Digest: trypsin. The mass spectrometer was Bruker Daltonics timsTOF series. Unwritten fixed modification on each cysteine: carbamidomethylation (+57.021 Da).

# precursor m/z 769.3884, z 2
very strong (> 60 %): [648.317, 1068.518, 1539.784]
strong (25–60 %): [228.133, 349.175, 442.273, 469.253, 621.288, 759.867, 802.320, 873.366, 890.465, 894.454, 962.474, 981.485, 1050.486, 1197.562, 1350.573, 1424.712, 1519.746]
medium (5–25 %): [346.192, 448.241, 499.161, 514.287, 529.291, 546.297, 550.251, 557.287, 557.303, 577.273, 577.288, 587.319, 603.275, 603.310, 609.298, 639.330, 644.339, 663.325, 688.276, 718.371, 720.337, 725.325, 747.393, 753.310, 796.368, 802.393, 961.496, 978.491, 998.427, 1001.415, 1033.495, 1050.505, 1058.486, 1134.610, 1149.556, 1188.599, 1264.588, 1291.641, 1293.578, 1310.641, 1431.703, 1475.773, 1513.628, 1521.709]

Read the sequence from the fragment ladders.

With m/z 769.3884 and charge 2+, the precursor has a neutral mass of 1536.762 Da.

The y ladder begins at 19.018 (water plus a proton) and is read from the C-terminus:
y 349.175: +330.157 = a stretch that the mass alone does not identify
y 448.241: +99.066 = V
y 648.317: +200.076 = tentatively A + E, order unknown
y 747.393: +99.076 = V
y 894.454: +147.061 = F
y 981.485: +87.031 = S
y 1068.518: +87.033 = S
y 1197.562: +129.044 = E
y 1310.641: +113.079 = L/I
Difference between MH+ and the last y ion: 227.13 = tentatively A + R, or L/I + N, or Q + V, order unknown

Series: b; read from: N-terminus; start: a proton (1.007):
b 228.133: +227.126 = tentatively A + R, or L/I + N, or Q + V, order unknown
b 557.287: +329.154 = a stretch that the mass alone does not identify
b 890.465: +333.178 = a stretch that the mass alone does not identify
b 961.496: +71.031 = A

From b 961.496, y 448.241 and the neutral mass: 129.04 = E

So far the sequence reads {227.126}LESSFVAEV{330.157}, with masses in place of the unread parts. L stands for leucine or isoleucine, which have the same mass.

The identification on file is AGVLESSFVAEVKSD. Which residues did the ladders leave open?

AGV weighs 227.127, for the gap of 227.126.
KSD weighs 330.154, for the gap of 330.157.
The whole peptide comes to 1536.767 Da, against 1536.762 measured.

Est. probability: 0.99
Fragment ions:
1068.518,y10
648.317,y6
349.175,y3
894.454,y8
1197.562,y11
981.485,y9
890.465,b9
228.133,b3
448.241,y4
961.496,b10
1310.641,y12
747.393,y7
557.287,b6
1050.505,y10-H2O